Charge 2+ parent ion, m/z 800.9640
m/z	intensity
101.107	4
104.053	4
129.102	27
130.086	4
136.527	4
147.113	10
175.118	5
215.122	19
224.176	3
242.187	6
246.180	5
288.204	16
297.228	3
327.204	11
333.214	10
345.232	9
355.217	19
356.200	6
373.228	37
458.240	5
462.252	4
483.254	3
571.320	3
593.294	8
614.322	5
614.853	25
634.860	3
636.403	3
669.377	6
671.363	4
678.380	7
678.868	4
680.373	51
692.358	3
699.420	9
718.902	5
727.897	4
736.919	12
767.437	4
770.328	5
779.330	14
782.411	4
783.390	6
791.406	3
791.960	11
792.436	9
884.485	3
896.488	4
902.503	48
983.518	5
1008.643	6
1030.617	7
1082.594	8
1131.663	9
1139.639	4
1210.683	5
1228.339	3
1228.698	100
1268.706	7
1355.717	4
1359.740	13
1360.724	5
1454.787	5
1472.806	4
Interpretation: KLMPTKPLVMESVK
Estimated confidence: 99%
Elemental formula: C72H129N17O19S2
Monoisotopic mass: 1599.9092 Da
Mass error: +2.6 ppm
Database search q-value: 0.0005
Protein match: Elongation factor 1-alpha (tuf, Q6LXI1)
Residues: 385-398
Observed mass: 1599.913 Da
Stretches of unproven order: P7-L8
What each peak is: 147.113 -> y1, 246.180 -> y2, 333.214 -> y3, 462.252 -> y4, 593.294 -> y5, 692.358 -> y6, 902.503 -> y8, 1131.663 -> y10, 1228.698 -> y11, 614.853 -> y11++, 1359.740 -> y12, 680.373 -> y12++, 1472.806 -> y13, 736.919 -> y13++, 242.187 -> b2, 373.228 -> b3, 571.320 -> b5, 699.420 -> b6, 1008.643 -> b9, 1268.706 -> b11, 634.860 -> b11++, 1355.717 -> b12, 678.380 -> b12++, 1454.787 -> b13, 727.897 -> b13++, 129.102 -> y1-H2O, 130.086 -> y1-NH3, 884.485 -> y8-H2O, 1210.683 -> y11-H2O, 671.363 -> y12-H2O++, 224.176 -> b2-H2O, 355.217 -> b3-H2O, 356.200 -> b3-NH3, 669.377 -> b12-H2O++, 718.902 -> b13-H2O++, 101.107 -> a1, 345.232 -> a3, 791.960 -> precursor-H2O++, 792.436 -> precursor-NH3++, 327.204 -> internal PTK, 104.053 -> immonium M

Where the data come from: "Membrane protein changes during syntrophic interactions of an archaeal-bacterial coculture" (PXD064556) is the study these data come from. Species listed for the study: Nitratidesulfovibrio vulgaris str. Hildenborough and Methanococcus maripaludis S2. The protease used was trypsin. Spectra were acquired by HCD fragmentation; the instrument was Orbitrap Exploris 480.